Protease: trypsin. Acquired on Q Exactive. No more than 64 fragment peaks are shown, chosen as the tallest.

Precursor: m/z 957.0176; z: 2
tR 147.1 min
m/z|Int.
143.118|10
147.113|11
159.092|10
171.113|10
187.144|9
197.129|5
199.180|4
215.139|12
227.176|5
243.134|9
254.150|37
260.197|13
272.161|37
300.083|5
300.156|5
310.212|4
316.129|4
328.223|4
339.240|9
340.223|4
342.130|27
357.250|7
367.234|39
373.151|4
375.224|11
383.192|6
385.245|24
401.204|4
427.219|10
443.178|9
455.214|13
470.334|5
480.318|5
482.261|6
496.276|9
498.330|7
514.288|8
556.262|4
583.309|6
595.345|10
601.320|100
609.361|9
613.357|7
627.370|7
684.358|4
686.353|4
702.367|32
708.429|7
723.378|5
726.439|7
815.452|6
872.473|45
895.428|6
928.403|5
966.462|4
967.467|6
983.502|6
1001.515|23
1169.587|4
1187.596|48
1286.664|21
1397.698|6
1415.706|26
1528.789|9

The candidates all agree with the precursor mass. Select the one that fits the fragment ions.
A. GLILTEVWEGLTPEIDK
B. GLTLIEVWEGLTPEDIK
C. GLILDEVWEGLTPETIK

Candidate B, GLTLIEVWEGLTPEDIK. Per candidate, the matched b and y ions number 14 for A, 18 for B and 3 for C.

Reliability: very high, 99%
Annotation: a2+ = 143.118 | y1+ = 147.113 | immonium W = 159.092 | b2+ = 171.113 | internal LT-CO = 187.144 | internal LT-H2O = 197.129 | internal LI-CO = 199.180 | internal LT = 215.139 | internal LI = 227.176 | internal IE = 243.134 | b3-H2O+ = 254.150 | y2+ = 260.197 | b3+ = 272.161 | internal EGL = 300.156 | internal LTL-H2O = 310.212 | internal WE = 316.129 | internal LTL = 328.223 | internal PED = 342.130 | a4+ = 357.250 | b4-H2O+ = 367.234 | internal WEG = 373.151 | y3+ = 375.224 | b4+ = 385.245 | internal EGLT = 401.204 | internal TPED = 443.178 | internal PEDI = 455.214 | a5+ = 470.334 | b5-H2O+ = 480.318 | b5+ = 498.330 | y5-H2O+ = 583.309 | y5+ = 601.320 | b6-H2O+ = 609.361 | b6+ = 627.370 | y6-H2O+ = 684.358 | y6+ = 702.367 | b7-H2O+ = 708.429 | b7+ = 726.439 | y7+ = 815.452 | y8+ = 872.473 | y9-H2O+ = 983.502 | y9+ = 1001.515 | y10-H2O+ = 1169.587 | y10+ = 1187.596 | y11+ = 1286.664 | y12-H2O+ = 1397.698 | y12+ = 1415.706 | y13+ = 1528.789